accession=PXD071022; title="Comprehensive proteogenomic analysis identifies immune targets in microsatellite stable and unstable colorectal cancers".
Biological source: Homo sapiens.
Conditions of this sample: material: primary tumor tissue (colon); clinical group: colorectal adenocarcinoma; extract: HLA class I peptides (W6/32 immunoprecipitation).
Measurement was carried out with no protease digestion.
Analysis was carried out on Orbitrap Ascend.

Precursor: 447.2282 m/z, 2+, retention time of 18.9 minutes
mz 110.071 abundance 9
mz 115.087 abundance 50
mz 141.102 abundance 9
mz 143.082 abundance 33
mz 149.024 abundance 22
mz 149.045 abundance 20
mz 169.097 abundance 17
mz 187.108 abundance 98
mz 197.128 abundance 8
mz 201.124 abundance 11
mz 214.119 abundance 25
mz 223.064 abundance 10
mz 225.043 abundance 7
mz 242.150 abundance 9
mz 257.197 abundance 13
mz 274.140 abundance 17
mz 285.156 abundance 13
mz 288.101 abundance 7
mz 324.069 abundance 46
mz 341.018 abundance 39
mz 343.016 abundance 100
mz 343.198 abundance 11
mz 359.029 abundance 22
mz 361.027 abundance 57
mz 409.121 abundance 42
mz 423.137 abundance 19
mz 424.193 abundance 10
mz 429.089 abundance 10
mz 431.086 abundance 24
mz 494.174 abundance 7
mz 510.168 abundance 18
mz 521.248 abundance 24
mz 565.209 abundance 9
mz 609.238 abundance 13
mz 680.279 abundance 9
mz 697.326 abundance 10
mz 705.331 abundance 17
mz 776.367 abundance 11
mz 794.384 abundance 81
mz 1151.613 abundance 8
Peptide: VPSAHQPSA
Estimated confidence: 90%
Competing matches: none
Formula: C38H60N12O13
Calculated mass: 892.4403 Da
Error: +1.8 ppm
Intensity explained: 17%
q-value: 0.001
Protein match: E3 ubiquitin-protein ligase ZNRF2 (ZNRF2, Q8NHG8)
Location: 53-61
Taxon: Homo sapiens
Neutral mass: 892.442 Da
Annotated peaks:
* 110.07 = imm. H
* 197.13 = b2
* 274.14 = y3
* 521.25 = y5-18
* 697.33 = y7
* 776.37 = y8-18
* 794.38 = y8